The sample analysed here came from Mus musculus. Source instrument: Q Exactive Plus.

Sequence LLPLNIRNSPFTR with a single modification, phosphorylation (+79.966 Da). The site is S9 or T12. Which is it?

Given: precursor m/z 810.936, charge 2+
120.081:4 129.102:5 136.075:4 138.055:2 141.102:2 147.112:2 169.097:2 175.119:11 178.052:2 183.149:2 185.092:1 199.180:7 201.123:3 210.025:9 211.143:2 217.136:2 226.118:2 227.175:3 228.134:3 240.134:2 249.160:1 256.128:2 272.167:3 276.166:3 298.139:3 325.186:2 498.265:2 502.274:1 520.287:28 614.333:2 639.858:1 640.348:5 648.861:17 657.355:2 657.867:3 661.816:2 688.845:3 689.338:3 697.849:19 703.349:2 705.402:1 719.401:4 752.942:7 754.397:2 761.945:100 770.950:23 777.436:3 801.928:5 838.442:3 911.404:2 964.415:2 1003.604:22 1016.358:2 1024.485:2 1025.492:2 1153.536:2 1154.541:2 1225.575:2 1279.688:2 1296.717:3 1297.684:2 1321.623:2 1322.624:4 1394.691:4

LLPLNIRNS(ph)PFTR, modified at S9. The fragment evidence, y2+ at 276.166 and y4+ at 520.287, agrees with S9 but not with T12.

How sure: almost certain, 99%
Assigned peaks: y1+ (175.119), y2+ (276.166), y4+ (520.287), y11+ (1394.691), y11++ (697.849), y12++ (754.397), b2+ (227.175), y4-H2O+ (502.274), y6-H3PO4+ (703.349), y11-H3PO4+ (1296.717), y11-H3PO4++ (648.861), y11-H2O++ (688.845), y11-NH3++ (689.338), y12-H3PO4++ (705.402), b9-H3PO4+ (1003.604), a2+ (199.180), precursor-H3PO4++ (761.945), precursor-H2O++ (801.928), LP-CO internal (183.149), LP internal (211.143), LN internal (228.134), PLN internal (325.186), Imm-F (120.081)